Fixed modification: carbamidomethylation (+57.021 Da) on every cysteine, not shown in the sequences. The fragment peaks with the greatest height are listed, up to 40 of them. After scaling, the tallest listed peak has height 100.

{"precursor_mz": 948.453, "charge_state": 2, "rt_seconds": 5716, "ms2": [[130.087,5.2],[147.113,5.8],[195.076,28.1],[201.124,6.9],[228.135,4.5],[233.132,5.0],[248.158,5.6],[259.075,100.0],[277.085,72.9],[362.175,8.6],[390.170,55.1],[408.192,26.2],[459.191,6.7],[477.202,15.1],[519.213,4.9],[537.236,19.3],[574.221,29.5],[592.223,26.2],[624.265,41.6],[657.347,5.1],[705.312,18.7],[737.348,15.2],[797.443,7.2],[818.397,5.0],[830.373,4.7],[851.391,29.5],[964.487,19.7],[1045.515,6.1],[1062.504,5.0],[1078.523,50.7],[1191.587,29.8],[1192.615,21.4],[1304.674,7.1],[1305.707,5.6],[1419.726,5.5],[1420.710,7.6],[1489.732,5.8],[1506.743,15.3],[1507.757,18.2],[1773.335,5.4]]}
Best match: [+42.0106]-SM[+15.9949]ISDLINLNLSECTK
Confidence in the match: 90%
PTMs: acetylation on the N-terminus and oxidation on M2 | Explained intensity: 87% | Protein's organism: Solanum lycopersicum | Measured neutral mass: 1894.891 Da
Identified fragments: {"y(1) +K": 147.11, "y(2) +T": 248.16, "y(3) +C": 408.19, "y(4) +E": 537.24, "y(5) +S": 624.27, "y(6) +L": 737.35, "y(7) +N": 851.39, "y(8) +L": 964.49, "y(9) +N": 1078.52, "y(10) +I": 1191.59, "y(11) +L": 1304.67, "y(12) +D": 1419.73, "y(13) +S": 1506.74, "b(2) +[+42.0106]-SM[+15.9949]": 277.09, "b(3) +I": 390.17, "b(4) +S": 477.20, "b(5) +D": 592.22, "b(6) +L": 705.31, "b(7) +I": 818.40, "b(9) +NL": 1045.52, "y(1)-NH3": 130.09, "y(4)-H2O": 519.21, "y(13)-NH3": 1489.73, "b(2)-H2O": 259.08, "b(4)-H2O": 459.19, "b(5)-H2O": 574.22, "a(3)": 362.18, "internal-IS": 201.12, "internal-IN": 228.14, "y(13)+i": 1507.76}

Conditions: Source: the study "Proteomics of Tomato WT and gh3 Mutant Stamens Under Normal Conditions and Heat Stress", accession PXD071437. The origin of the sample is Solanum lycopersicum. Sample details: strain: Micro-Tom; material: stamens from 10 mm floral buds. Digested with trypsin. Run on Q Exactive.